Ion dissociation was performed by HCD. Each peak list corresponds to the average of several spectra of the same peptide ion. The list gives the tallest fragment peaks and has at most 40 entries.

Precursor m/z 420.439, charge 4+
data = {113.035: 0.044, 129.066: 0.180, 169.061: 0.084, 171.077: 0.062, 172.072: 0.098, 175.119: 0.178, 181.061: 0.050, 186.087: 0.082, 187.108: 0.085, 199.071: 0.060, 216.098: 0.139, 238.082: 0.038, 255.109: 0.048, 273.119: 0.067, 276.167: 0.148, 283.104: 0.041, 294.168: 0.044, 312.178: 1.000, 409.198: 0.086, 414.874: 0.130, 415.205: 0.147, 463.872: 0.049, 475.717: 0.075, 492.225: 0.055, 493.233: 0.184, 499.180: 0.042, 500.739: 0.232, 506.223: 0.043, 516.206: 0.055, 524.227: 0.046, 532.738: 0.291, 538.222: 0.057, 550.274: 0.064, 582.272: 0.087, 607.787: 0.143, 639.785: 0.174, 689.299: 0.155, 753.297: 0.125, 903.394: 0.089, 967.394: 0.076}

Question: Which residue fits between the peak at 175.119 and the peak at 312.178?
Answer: The peaks are 137.059 apart, matching histidine (H) with residue mass 137.059.

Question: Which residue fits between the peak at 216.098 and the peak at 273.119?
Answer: Taking the difference yields 57.021, in agreement with glycine (G), residue mass 57.021.

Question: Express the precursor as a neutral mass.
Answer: 1677.727 Da, i.e. (m/z − 1.00728) × 4.

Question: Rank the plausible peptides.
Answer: TNGQDVNM(ox)RGYDHR
Assignment confidence: very high, 99%

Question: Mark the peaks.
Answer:
  172.072 int. NG
  175.119 y(1)
  186.087 int. GQ
  199.071 b(2)-17
  216.098 b(2)
  255.109 b(3)-18
  273.119 b(3)
  294.168 y(2)-18
  312.178 y(2)
  409.198 y(3)-18
  475.717 y(7)^2
  492.225 int. RGYD
  499.180 b(5)-17
  500.739 y(8)-64^2
  516.206 b(5)
  524.227 y(8)-17^2
  532.738 y(8)^2
  550.274 y(9)-64^2
  582.272 y(9)^2
  607.787 y(10)-64^2
  639.785 y(10)^2

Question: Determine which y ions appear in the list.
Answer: y1, y2, y7, y8, y9 and y10.